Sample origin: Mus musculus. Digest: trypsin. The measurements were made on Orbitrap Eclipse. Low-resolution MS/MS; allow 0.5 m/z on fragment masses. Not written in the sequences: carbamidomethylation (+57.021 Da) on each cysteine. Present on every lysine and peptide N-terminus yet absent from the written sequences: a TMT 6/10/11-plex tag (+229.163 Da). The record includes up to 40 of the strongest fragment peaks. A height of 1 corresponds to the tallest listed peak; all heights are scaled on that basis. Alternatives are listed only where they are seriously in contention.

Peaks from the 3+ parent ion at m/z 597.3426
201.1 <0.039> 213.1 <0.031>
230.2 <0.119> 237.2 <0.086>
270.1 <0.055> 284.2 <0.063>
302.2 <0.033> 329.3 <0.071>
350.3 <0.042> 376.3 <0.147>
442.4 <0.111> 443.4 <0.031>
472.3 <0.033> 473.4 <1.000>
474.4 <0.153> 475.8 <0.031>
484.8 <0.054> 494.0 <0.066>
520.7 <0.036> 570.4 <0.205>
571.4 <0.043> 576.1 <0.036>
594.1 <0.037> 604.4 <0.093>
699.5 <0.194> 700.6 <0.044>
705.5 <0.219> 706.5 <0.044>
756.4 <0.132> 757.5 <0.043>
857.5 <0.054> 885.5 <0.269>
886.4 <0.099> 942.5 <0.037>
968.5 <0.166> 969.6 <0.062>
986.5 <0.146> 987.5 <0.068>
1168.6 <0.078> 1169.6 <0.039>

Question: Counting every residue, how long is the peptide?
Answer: Residues: 12.

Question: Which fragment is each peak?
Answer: 237.2 (y2^2), 329.3 (b1), 376.3 (y1), 442.4 (b2), 473.4 (y2), 474.4 (y2+i), 484.8 (b7-18^2), 494.0 (b7^2), 570.4 (b3), 571.4 (b3+i), 594.1 (b9^2), 604.4 (y3), 699.5 (b4), 700.6 (b4+i), 705.5 (y4), 706.5 (y4+i), 756.4 (b5), 757.5 (b5+i), 885.5 (b6), 886.4 (b6+i), 968.5 (b7-18), 969.6 (b7-18+i), 986.5 (b7), 987.5 (b7+i), 1168.6 (b9-18), 1169.6 (b9-18+i)

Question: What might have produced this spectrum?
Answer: VLQEGETVTMPK (prob. 0.99)

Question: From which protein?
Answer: Glutathione hydrolase 1 proenzyme (Ggt1, Q60928), residues 200 to 211.